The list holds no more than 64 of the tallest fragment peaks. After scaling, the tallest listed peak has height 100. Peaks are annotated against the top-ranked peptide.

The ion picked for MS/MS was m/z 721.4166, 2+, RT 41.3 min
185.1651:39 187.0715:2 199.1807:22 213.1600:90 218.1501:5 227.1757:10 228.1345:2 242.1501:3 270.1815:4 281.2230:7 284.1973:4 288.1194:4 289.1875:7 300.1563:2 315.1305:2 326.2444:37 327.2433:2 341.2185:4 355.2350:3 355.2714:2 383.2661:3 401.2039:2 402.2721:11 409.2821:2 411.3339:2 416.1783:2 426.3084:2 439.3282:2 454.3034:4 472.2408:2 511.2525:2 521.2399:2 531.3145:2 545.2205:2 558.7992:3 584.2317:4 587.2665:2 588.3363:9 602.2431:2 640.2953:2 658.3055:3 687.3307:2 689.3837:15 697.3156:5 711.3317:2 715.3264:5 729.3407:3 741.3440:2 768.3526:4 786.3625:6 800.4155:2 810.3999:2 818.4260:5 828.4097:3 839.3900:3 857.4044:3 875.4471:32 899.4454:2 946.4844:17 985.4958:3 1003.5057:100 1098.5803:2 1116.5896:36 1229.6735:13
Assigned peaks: 218.15 y2 +AK, 289.19 y3 +A, 402.27 y4 +L, 531.31 y5 +E, 588.34 y6 +G, 689.38 y7 +T, 818.43 y8 +E, 875.45 y9 +G, 946.48 y10 +A, 1003.51 y11 +G, 1116.59 y12 +I, 558.80 y12^2, 1229.67 y13 +L, 213.16 b2 +VL, 326.24 b3 +L, 439.33 b4 +I, 800.42 y8-H2O, 401.20 y8-NH3^2, 985.50 y11-H2O, 1098.58 y12-H2O, 185.17 a2, 411.33 a4, 187.07 int GE, 199.18 int LL-CO, 227.18 int LL, 242.15 int IGA, 284.20 int LIG, 288.12 int GET, 300.16 int GEL, 315.13 int GAGE, 355.24 int LIGA
Top candidate: VLLIGAGETGELAAK
Est. probability: 99%
Mods: none | Elemental formula: C64H112N16O21 | Calculated mass: 1440.8188 Da | Mass error: -0.1 ppm | Explained intensity: 83% | Bond coverage: 12 of 14 | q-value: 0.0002 | Protein: Glutamyl-tRNA reductase (hemA, Q93ST4) | Position in protein: 185-199 | Organism: Chlorobaculum tepidum | Precursor neutral mass: 1440.819 Da

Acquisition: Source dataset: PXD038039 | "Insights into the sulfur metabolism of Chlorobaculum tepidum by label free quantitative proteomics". Material from Chlorobaculum tepidum TLS was analysed. Conditions of this sample: material: extracellular sulfur globules; time: 40 hours post incubation. For digestion, trypsin was used. Frag. method: HCD.